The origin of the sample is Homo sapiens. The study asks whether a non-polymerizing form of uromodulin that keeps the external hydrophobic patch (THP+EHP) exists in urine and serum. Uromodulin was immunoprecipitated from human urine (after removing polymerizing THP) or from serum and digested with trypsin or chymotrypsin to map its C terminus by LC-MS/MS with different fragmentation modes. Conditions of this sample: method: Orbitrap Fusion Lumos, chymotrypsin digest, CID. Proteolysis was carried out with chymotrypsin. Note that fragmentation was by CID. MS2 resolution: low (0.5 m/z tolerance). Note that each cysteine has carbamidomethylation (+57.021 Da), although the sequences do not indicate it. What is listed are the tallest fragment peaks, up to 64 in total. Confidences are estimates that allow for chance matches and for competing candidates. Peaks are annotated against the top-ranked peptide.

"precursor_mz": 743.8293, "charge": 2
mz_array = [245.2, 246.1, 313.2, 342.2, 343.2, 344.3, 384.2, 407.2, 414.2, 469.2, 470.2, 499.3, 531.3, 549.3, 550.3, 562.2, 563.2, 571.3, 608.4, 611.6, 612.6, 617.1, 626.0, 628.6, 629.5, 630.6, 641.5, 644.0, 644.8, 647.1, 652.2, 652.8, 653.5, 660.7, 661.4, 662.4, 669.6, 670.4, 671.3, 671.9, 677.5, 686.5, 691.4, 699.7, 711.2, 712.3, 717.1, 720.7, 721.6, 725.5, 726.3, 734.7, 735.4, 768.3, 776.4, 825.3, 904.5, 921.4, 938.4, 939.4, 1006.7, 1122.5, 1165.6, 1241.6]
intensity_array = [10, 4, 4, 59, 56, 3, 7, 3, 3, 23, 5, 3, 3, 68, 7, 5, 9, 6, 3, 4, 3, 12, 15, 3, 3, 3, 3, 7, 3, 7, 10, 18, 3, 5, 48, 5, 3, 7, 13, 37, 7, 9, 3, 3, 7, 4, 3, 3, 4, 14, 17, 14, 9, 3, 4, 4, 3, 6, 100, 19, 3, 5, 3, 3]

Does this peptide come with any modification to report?
No, none.

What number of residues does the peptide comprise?
14 amino acid residues.

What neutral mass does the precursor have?
1485.644 Da, calculated as (m/z − 1.00728) × 2.

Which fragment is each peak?
549.3: y5, 776.4: y8, 904.5: y9, 711.2: b6, 768.3: b7, 825.3: b8, 938.4: b9, 1122.5: b11, 626.0: b12²⁺, 661.4: b13²⁺, 531.3: y5-H2O, 1241.6: y12-NH3, 921.4: b9-NH3, 734.7: p-H2O²⁺, 550.3: y5 iso1, 939.4: b9 iso1

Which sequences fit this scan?
NNHGCQGGLPSQAF
Confidence in the match: confident, 99%
Other contenders: none close

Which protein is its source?
Pro-cathepsin H (CTSH, P09668), residues 177 to 190.

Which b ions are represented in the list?
b6, b7, b8, b9, b11, b12 and b13.

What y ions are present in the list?
y5, y8 and y9.